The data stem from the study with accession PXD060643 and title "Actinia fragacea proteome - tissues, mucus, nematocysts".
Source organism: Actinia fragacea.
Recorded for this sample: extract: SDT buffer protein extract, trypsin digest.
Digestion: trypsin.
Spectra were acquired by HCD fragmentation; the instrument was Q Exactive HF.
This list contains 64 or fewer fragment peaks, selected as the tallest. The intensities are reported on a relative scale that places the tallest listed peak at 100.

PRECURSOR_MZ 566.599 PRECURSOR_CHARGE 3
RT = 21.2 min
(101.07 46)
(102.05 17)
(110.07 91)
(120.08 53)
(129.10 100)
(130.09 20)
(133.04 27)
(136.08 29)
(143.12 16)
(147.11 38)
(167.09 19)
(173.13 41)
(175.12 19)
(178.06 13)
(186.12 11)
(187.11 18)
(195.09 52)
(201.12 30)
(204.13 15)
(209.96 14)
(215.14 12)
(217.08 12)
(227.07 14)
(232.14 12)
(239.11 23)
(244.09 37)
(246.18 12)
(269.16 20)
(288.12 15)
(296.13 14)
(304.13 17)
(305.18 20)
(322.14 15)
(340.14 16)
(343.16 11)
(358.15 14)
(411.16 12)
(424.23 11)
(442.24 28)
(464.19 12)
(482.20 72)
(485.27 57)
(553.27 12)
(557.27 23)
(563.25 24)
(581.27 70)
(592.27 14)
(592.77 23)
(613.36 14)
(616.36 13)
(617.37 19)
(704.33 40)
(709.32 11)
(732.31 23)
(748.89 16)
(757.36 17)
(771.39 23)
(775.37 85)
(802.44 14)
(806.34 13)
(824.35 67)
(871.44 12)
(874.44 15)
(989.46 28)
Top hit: GHTDAVQDVAFDHTGK (high)
Mods: none
Molecular formula: C72H108N22O26
Theoretical neutral mass: 1696.7805 Da
Bonds covered: 14 of 15
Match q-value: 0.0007
Source protein: Lissencephaly-1 homolog (LOC116289357, A0A6P8HHR9)
Order not fixed by the main ion series: G1-H2
What each peak is:
129.10 y1-18
110.07 immonium H
775.37 y7
482.20 b5
581.27 b6
824.35 b8
120.08 immonium F
195.09 b2
101.07 immonium Q
704.33 y6
147.11 y1
244.09 internal QD
442.24 y4
989.46 y9
563.25 b6-18
239.11 internal HT
557.27 y5
305.18 y3
130.09 y1-17
167.09 a2
187.11 y2-17
757.36 y7-18
204.13 y2
288.12 internal TDA
874.44 y8
296.13 b3
806.34 b8-18
217.08 internal TD
553.27 a6
411.16 b4
464.19 b5-18
343.16 internal VQD
709.32 b7
186.12 y2-18
424.23 y4-18